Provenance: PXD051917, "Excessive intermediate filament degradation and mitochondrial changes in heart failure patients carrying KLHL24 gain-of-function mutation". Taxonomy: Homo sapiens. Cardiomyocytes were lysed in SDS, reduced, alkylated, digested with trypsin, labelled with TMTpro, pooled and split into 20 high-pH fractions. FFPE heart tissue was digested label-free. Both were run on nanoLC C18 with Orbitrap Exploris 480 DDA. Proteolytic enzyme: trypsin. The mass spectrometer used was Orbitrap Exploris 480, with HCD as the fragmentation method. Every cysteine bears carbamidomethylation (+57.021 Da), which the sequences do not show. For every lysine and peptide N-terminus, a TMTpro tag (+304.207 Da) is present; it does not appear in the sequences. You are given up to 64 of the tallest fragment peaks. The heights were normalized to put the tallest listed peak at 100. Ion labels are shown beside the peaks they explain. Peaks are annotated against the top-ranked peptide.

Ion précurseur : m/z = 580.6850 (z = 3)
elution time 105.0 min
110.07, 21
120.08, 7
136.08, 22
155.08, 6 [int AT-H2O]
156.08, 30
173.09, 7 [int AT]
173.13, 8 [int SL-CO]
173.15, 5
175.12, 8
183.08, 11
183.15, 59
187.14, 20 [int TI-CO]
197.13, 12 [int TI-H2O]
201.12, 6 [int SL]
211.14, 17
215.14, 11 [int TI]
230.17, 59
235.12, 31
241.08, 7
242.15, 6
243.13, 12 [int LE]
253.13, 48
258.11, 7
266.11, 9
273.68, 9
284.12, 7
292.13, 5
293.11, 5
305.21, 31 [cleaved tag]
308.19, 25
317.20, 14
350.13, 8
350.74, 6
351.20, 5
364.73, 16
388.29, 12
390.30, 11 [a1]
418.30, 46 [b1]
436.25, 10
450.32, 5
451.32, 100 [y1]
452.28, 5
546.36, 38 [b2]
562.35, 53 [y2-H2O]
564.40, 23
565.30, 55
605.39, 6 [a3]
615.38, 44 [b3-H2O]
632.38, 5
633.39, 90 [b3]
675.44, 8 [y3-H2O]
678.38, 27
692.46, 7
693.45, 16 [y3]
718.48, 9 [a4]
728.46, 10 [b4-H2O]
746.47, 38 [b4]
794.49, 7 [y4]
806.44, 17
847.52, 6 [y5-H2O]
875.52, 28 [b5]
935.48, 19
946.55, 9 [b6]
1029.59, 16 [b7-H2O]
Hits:
#1 IQSLEATIEK 98%
Modified residues: only the fixed ones
Elemental formula: C65[13C]14H136N14[15N]4O24
Share of listed intensity explained: 51%
Bonds covered: 8 of 9
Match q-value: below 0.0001
Protein match: TBC1 domain family member 1 (TBC1D1, Q86TI0)
Residues: 1108-1117
Likely also present: MELQEIQLK (3+), giving 564.40 (y2), 565.30 (b2), 678.38 (b3), 692.46 (y3), 806.44 (b4), 935.48 (b5)